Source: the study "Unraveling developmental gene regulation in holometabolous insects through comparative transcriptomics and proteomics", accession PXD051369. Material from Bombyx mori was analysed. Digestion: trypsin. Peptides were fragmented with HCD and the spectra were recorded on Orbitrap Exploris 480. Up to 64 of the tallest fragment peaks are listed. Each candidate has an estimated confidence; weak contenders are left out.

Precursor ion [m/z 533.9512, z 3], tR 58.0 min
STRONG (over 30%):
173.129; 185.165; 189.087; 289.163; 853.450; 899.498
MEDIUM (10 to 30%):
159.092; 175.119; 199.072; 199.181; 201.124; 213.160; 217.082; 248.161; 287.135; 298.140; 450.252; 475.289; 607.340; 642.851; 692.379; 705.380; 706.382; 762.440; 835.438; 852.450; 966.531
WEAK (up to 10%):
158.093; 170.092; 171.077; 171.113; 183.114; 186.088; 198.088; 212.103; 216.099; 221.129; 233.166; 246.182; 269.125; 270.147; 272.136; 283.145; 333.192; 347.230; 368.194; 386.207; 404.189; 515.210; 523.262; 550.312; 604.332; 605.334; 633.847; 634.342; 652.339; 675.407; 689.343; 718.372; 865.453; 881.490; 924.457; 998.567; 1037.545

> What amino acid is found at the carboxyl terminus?
K, that is, lysine.

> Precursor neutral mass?
With 1.00728 as the proton mass, (m/z − 1.00728) × 3 = 1598.832 Da.

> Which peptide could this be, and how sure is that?
DTVANTVHSTVNLTK 99%

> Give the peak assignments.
{"y2": 248.161, "y4": 475.289, "y6": 675.407, "y7": 762.440, "y8": 899.498, "y8²⁺": 450.252, "y9": 998.567, "y10²⁺": 550.312, "y12²⁺": 642.851, "y13²⁺": 692.379, "b2": 217.082, "y8-H2O": 881.490, "y12-H2O²⁺": 633.847, "y12-NH3²⁺": 634.342, "b2-H2O": 199.072, "b3-H2O": 298.140, "a2": 189.087, "int ANT-H2O": 269.125, "int ANT": 287.135, "int TVAN": 386.207}

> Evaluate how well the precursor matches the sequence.
We calculate m/z 533.9494, so the error is +3.4 ppm.